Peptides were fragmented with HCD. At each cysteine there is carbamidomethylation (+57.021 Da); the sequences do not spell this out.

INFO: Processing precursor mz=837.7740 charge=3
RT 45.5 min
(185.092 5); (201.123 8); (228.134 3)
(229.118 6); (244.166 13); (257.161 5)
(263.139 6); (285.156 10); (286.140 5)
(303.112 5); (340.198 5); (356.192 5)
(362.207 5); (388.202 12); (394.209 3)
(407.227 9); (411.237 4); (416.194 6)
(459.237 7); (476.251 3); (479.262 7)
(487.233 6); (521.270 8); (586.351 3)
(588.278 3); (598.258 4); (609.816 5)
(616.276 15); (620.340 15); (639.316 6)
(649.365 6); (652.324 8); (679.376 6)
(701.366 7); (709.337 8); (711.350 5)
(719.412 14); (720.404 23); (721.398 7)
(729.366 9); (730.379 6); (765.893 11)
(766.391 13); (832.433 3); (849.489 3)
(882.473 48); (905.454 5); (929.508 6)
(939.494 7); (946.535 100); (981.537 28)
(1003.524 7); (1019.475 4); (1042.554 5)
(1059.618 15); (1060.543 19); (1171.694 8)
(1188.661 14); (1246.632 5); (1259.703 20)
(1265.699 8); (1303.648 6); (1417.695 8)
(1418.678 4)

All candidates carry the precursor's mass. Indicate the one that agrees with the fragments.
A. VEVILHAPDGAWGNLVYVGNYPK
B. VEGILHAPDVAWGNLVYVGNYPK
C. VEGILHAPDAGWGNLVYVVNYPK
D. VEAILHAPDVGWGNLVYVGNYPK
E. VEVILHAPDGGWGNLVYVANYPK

Best fit: C

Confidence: very strong, 99%
Assignments: a2+ = 201.12, NL internal = 228.13, b2+ = 229.12, y2+ = 244.17, VY internal = 263.14, GNL internal = 285.16, b3+ = 286.14, VYV internal = 362.21, y3+ = 407.23, YVVN internal = 476.25, y4+ = 521.27, y5+ = 620.34, b6+ = 649.37, b13++ = 652.32, b14++ = 709.34, y6+ = 719.41, b7+ = 720.40, b15++ = 765.89, b15++ isotope = 766.39, y7+ = 882.47, y8+ = 981.54, b10+ = 1003.52, b11+ = 1060.54, b12+ = 1246.63, y11+ = 1265.70, b13+ = 1303.65, b14+ = 1417.70